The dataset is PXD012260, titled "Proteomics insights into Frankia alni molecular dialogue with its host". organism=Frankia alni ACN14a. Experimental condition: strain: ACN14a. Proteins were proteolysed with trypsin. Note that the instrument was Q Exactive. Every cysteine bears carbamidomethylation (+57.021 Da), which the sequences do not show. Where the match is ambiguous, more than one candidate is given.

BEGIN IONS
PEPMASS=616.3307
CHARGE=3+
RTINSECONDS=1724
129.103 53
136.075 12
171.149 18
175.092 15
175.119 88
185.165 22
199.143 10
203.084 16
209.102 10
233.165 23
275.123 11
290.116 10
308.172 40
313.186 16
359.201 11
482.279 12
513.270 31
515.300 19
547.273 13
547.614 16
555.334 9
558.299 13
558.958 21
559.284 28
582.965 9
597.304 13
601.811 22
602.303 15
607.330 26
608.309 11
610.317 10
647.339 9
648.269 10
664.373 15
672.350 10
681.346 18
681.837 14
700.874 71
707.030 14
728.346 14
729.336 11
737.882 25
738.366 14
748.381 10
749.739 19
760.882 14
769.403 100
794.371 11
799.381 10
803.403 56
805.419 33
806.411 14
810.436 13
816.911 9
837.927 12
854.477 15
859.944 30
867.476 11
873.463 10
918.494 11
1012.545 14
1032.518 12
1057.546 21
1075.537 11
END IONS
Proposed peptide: KLMLNTVNTDADRVTR (good)
Calculated monoisotopic mass: 1845.9731 Da; Mass error: -1.5 ppm; Share of listed intensity explained: 18%; Bond coverage: 6 of 15; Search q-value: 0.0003; Protein's organism: Frankia alni; Observed mass: 1845.970 Da
Assignments:
175.119 y1
359.201 y6++
681.346 y12++
737.882 y13++
803.403 y14++
859.944 y15++